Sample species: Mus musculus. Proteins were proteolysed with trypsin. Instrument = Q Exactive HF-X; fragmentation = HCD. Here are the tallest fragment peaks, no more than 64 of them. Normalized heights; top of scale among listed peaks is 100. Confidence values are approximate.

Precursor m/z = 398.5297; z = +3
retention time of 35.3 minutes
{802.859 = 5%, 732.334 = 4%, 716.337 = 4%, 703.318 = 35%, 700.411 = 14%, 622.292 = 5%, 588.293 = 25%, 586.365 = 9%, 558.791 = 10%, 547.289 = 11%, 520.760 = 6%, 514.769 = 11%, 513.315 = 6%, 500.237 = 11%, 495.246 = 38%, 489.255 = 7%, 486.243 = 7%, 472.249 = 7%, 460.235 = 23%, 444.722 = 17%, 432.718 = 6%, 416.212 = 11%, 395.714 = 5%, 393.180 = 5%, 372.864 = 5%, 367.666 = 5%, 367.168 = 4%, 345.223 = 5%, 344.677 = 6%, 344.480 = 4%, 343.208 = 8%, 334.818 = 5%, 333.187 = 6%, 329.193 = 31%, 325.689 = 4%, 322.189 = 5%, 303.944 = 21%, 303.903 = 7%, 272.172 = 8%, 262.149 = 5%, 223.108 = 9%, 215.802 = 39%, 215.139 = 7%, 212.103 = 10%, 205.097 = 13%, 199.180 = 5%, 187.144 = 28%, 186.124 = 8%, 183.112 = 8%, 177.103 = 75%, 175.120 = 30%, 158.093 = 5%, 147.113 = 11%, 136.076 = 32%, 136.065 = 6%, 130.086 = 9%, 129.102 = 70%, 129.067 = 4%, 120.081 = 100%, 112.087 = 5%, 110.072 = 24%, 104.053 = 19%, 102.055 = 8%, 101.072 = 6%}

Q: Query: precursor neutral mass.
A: Take the m/z, subtract 1.00728, multiply what remains by 3, and you get 1192.567 Da.

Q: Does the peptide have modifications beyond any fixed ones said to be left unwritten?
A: No, there is none to report.

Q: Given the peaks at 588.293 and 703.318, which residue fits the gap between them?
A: The residue matching the gap of 115.025 is aspartate (D), residue mass 115.027.

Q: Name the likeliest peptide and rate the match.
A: GFTGKDGAMGPR (prob. 0.99)

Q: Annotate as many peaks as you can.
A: internal-GA-CO 101.072, immonium M 104.053, immonium R-NH3 112.087, immonium F 120.081, internal-GA 129.067, y1-NH3 158.093, y1 175.120, a2 177.103, internal-GK 186.124, b2 205.097, y2 272.172, y3 329.193, y8++ 416.212, y9++ 444.722, y4 460.235, y10-H2O++ 486.243, y10++ 495.246, y6 588.293, y7 703.318, b8-H2O 716.337

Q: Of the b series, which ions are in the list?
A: b2.

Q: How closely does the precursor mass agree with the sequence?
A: Compared with the calculated m/z (398.5292), the error amounts to +1.2 ppm.